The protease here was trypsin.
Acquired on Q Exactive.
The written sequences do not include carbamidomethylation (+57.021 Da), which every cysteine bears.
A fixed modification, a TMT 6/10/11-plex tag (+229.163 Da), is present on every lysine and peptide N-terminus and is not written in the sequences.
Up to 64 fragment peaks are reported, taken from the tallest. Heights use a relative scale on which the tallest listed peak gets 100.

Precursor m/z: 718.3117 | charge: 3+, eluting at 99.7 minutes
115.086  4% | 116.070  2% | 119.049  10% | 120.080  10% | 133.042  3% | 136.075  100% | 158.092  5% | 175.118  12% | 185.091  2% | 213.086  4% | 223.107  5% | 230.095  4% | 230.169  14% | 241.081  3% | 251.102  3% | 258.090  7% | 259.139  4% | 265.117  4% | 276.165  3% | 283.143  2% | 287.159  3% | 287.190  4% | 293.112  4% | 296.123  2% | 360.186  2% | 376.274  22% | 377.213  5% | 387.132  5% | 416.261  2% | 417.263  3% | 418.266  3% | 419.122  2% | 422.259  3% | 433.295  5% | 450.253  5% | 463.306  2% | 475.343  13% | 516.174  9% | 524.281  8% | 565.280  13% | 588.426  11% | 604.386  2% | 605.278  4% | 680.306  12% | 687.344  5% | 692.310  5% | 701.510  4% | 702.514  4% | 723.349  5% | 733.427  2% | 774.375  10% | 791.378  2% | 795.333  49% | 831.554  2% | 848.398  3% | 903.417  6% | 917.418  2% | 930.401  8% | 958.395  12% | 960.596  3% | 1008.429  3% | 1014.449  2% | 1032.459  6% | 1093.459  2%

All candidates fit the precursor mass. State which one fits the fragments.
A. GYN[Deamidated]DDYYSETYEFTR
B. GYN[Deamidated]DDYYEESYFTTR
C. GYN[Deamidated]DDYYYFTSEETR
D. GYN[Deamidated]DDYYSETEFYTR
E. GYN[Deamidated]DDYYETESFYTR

It's B: GYN[Deamidated]DDYYEESYFTTR. Matched b and y fragment ions: 9 for A, 14 for B, 9 for C, 9 for D and 10 for E.

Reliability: 0.99
Peak assignments: y1 (175.118), y2 (276.165), y3 (377.213), y4 (524.281), y5 (687.344), y6 (774.375), y7 (903.417), y8 (1032.459), b1 (287.190), b2 (450.253), b3 (565.280), b4 (680.306), b5 (795.333), b6 (958.395), y1-NH3 (158.092), y2-NH3 (259.139), y3-NH3 (360.186), y8-H2O (1014.449), a2 (422.259), a6 (930.401), int(SY-CO) (223.107), int(SY) (251.102), int(YE-CO) (265.117), int(YE) (293.112), F immonium (120.080), Y immonium (136.075), whole tag (230.169)